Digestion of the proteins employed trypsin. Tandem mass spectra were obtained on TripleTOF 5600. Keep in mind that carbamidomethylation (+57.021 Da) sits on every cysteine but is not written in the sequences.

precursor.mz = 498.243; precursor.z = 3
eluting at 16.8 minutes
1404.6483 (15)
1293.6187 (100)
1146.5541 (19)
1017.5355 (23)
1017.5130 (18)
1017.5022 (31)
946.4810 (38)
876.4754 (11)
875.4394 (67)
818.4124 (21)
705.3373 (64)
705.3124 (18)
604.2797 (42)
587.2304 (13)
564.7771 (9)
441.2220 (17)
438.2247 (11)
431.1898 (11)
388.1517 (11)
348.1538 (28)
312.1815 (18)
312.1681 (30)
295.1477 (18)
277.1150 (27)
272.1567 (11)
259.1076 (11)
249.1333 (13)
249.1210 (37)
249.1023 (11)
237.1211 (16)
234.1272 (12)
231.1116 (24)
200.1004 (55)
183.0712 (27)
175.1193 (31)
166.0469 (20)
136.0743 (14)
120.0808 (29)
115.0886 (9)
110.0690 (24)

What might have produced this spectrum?
AQFEAAGLTYEHR, probability 0.99

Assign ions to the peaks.
y1+ 175.12
y2+ 312.18
y3+ 441.22
y4+ 604.28
y5+ 705.34
y6+ 818.41
y7+ 875.44
y7++ 438.22
y8+ 946.48
y9+ 1017.51
y10+ 1146.55
y11+ 1293.62
b2+ 200.10
y2-NH3+ 295.15
y10-H2O++ 564.78
y12-NH3+ 1404.65
b2-NH3+ 183.07
internal FE-CO 249.12
internal FE-H2O 259.11
internal GLT 272.16
internal FE 277.12
internal FEA 348.15
Imm-H 110.07
Imm-F 120.08
Imm-Y 136.07

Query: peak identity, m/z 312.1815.
m/z: 312.1815 | Ion: y2+ | Description: the last 2 residues (HR), charge 1+